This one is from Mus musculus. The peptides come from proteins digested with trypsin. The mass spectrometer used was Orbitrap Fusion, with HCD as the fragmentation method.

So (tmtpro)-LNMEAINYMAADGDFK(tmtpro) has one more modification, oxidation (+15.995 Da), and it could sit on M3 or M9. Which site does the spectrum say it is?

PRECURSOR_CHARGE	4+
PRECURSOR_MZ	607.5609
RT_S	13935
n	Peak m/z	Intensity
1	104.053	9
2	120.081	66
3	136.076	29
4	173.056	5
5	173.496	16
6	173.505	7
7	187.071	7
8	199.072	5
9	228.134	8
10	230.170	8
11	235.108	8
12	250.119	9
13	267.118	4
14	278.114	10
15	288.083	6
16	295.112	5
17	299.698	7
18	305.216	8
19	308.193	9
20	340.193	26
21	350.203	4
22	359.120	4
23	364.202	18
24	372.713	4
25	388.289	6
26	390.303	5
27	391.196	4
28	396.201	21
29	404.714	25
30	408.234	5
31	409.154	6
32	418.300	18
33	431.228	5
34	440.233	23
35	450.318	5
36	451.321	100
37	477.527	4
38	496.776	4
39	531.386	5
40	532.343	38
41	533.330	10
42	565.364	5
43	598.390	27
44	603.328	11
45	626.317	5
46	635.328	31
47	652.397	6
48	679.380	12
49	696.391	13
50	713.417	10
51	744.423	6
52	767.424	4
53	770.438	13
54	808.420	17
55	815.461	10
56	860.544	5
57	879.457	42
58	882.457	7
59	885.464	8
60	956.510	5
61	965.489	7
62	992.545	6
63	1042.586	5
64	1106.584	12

M3 carries the modification: (tmtpro)-LNM(ox)EAINYMAADGDFK(tmtpro). Evidence: b3 at 679.380, b4 at 808.420 and b5 at 879.457. Fits M3. Does not fit M9.

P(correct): 0.99
Ion assignments: 451.321 = y1 | 120.081 = imm(F) | 879.457 = b5 | 532.343 = b2 | 136.076 = imm(Y) | 598.390 = y2 | 418.300 = b1 | 808.420 = b4 | 770.438 = y4 | 696.391 = y3-NH3 | 679.380 = b3 | 1106.584 = b7 | 815.461 = b5-CH4SO | 278.114 = int NY | 713.417 = y3 | 104.053 = imm(M) | 250.119 = int NY-CO | 885.464 = y5 | 228.134 = int IN | 305.216 = whole tag | 299.698 = y2²⁺ | 187.071 = int AD | 992.545 = b6 | 288.083 = int DGD | 744.423 = b4-CH4SO | 409.154 = int NYM | 956.510 = y6 | 295.112 = int YM | 1042.586 = b7-CH4SO | 173.056 = int DG | 390.303 = a1 | 359.120 = int ADGD | 267.118 = int YM-CO | 391.196 = int INY